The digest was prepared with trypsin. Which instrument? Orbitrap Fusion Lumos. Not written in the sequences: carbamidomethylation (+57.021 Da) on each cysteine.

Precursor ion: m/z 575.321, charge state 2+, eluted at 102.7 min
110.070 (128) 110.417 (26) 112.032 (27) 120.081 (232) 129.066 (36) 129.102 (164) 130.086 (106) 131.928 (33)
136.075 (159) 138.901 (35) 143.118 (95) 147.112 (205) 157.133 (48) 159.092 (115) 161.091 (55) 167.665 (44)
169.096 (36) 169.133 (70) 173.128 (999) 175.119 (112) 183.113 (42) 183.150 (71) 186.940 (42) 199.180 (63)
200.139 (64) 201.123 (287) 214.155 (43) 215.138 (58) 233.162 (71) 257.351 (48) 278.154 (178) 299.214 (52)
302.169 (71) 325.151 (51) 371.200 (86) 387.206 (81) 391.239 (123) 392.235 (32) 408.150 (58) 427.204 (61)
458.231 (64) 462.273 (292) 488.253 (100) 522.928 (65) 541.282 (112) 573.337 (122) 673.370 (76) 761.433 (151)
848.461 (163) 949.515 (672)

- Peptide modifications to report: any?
  No, there is none to report.

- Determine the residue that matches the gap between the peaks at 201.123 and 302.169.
  A difference of 101.046 is observed; it matches threonine (T), residue mass 101.048.

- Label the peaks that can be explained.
  147.11 [y1+ +K], 278.15 [y2+ +M], 391.24 [y3+ +L], 462.27 [y4+ +A], 761.43 [y6+ +WI], 848.46 [y7+ +S], 949.52 [y8+ +T], 201.12 [b2+ +SL], 302.17 [b3+ +T], 129.10 [y1-H2O+], 130.09 [y1-NH3+], 183.11 [b2-H2O+], 173.13 [a2+], 215.14 [int(LT)], 159.09 [imm(W)]

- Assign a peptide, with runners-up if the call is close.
  SLTSWIALMK (confident)

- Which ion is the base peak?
  The ion a2+ accounts for m/z 173.128: the first 2 residues (SL), charge 1+, minus CO.